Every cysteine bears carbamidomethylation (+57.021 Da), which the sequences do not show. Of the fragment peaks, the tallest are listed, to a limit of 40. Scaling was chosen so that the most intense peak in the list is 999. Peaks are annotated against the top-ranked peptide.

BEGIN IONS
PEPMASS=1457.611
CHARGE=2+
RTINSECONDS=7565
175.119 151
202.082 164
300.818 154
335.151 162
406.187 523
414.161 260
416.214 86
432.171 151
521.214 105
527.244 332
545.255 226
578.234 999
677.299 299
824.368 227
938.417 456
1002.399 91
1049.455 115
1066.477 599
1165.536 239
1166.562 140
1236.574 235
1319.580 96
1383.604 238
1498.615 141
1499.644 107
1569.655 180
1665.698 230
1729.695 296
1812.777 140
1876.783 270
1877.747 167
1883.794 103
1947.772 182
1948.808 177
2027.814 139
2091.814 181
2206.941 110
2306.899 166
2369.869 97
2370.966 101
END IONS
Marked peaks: 175.12 [y1]; 335.15 [y2]; 406.19 [y3]; 521.21 [y4]; 578.23 [y5]; 677.30 [y6]; 824.37 [y7]; 938.42 [y8]; 1066.48 [y9]; 1165.54 [y10]; 1236.57 [y11]; 1383.60 [y12]; 1498.62 [y13]; 1569.66 [y14]; 1729.70 [y15]; 1876.78 [y16]; 432.17 [b4]; 545.26 [b5]; 1049.46 [y9-NH3]; 1665.70 [y15-CH4SO]; 1812.78 [y16-CH4SO]; 414.16 [b4-H2O]; 527.24 [b5-H2O]; 202.08 [internal-SN]; 416.21 [internal-TSNI]
Best candidate: ETSNIYDGSAFCADM[Oxidation]AVQNFVGDACR
Conf.: 99%
Mods: oxidation on M15
Molecular formula: C120H180N34O45S3
Calculated monoisotopic mass: 2913.2004 Da
Intensity explained: 77%
Cleavages seen: 18 of 25
Protein: Urocanate hydratase (Uroc1, D3ZIC2)
Residues: 557-582
Order taken from the database: E1-N4, Y6-A10

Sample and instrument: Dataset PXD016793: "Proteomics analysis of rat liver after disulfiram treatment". The sample was obtained from Rattus norvegicus. Sample conditions: strain: Sprague-Dawley; material: liver; treatment: disulfiram; dose: 100 mg/kg body weight; medium: standard diet; time: 12 weeks. Protein cleavage by trypsin. Mass spectrometer: Q Exactive. Fragmentation method: HCD.